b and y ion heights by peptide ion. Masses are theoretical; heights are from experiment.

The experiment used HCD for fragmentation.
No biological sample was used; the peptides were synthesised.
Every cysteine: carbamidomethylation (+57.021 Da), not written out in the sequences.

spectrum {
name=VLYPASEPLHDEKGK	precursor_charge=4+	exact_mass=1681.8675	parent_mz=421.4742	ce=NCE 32
m/z, I, Ion
147.113, 110, y1
204.134, 210, y2
213.160, 509, b2
288.653, 10, y5²⁺
308.503, 120, y8³⁺
332.229, 120, y3
357.182, 549, y6²⁺
376.223, 340, b3
413.725, 150, y7²⁺
436.558, 290, y12³⁺
461.272, 150, y4
462.251, 999, y8²⁺
473.276, 180, b4
544.313, 50, b5
570.288, 230, y10²⁺
576.299, 320, y5
605.807, 170, y11²⁺
654.333, 150, y12²⁺
713.358, 599, y6
826.442, 160, y7
923.495, 350, y8
1139.569, 20, y10
}

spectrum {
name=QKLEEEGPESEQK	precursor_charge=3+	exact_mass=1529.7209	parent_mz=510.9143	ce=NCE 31
m/z, I, Ion
147.113, 170, y1
257.161, 130, b2
275.171, 200, y2
359.174, 999, y6²⁺
370.245, 70, b3
387.685, 230, y7²⁺
404.214, 70, y3
491.246, 679, y4
620.289, 539, y5
628.330, 70, b5
701.838, 30, y12²⁺
717.341, 619, y6
757.373, 110, b6
774.363, 579, y7
814.394, 100, b7
903.405, 80, y8
1032.448, 30, y9
1274.575, 20, y11
}

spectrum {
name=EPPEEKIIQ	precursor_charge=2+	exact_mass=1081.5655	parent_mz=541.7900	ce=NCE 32
m/z, I, Ion
147.076, 999, y1
227.103, 270, b2
260.160, 230, y2
428.742, 440, y7²⁺
477.269, 210, y8²⁺
501.340, 140, y4
630.382, 190, y5
759.425, 150, y6
823.420, 30, b7
856.477, 649, y7
936.504, 30, b8
}

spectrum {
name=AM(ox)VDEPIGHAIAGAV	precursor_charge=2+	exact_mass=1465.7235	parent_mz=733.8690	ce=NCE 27
m/z, I, Ion
118.086, 140, y1
189.123, 220, y2
219.080, 999, b2
246.145, 120, y3
317.182, 220, y4
318.148, 290, b3
430.266, 20, y5
433.175, 210, b4
483.721, 50, b9²⁺
501.303, 20, y6
519.240, 240, b10²⁺
562.218, 230, b5
575.299, 20, y12²⁺
575.782, 170, b11²⁺
611.300, 160, b12²⁺
624.833, 20, y13²⁺
638.362, 40, y7
639.811, 300, b13²⁺
659.271, 10, b6
675.330, 210, b14²⁺
695.383, 160, y8
698.350, 10, y14²⁺
772.355, 50, b7
808.468, 20, y9
829.376, 10, b8
905.520, 629, y10
966.435, 40, b9
1034.563, 110, y11
1037.472, 100, b10
1149.590, 290, y12
1150.556, 360, b11
1221.593, 150, b12
1248.658, 350, y13
1278.615, 60, b13
1349.652, 50, b14
}

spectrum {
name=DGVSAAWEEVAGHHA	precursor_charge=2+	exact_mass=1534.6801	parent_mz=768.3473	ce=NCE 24
m/z, I, Ion
173.056, 50, b2
227.114, 170, y2
272.124, 380, b3
359.156, 200, b4
364.173, 80, y3
421.194, 400, y4
430.193, 180, b5
492.231, 420, y5
501.230, 450, b6
518.236, 40, y9²⁺
553.754, 160, y10²⁺
589.273, 190, y11²⁺
591.300, 230, y6
632.789, 669, y12²⁺
682.323, 120, y13²⁺
687.310, 180, b7
710.834, 160, y14²⁺
720.342, 380, y7
723.823, 190, b14²⁺
816.352, 90, b8
849.385, 729, y8
945.395, 90, b9
1035.464, 999, y9
1044.463, 80, b10
1106.501, 619, y10
1115.500, 70, b11
1177.538, 190, y11
1264.571, 290, y12
}

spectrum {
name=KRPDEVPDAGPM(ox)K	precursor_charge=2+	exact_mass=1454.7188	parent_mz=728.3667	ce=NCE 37
m/z, I, Ion
147.113, 240, y1
285.203, 260, b2
391.201, 320, y3
448.222, 120, y4
497.283, 410, b4
519.260, 230, y5
533.270, 100, b10²⁺
581.796, 80, b11²⁺
626.326, 260, b5
725.394, 330, b6
731.339, 90, y7
822.447, 60, b7
830.408, 50, y8
937.474, 999, b8
1008.511, 170, b9
1065.532, 779, b10
1171.530, 70, y11
}

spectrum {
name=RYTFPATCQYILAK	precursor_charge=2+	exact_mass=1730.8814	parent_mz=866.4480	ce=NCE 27
m/z, I, Ion
147.113, 333, y1
218.150, 666, y2
331.234, 599, y3
444.318, 200, y4
563.261, 266, b9²⁺
568.288, 400, b4
607.381, 133, y5
644.793, 999, b10²⁺
701.335, 333, b11²⁺
736.378, 133, b6
757.877, 133, b12²⁺
837.425, 200, b7
895.471, 67, y7
997.456, 133, b8
1125.515, 466, b9
1164.608, 133, y10
1288.578, 466, b10
1401.662, 533, b11
1514.746, 333, b12
1585.783, 266, b13
}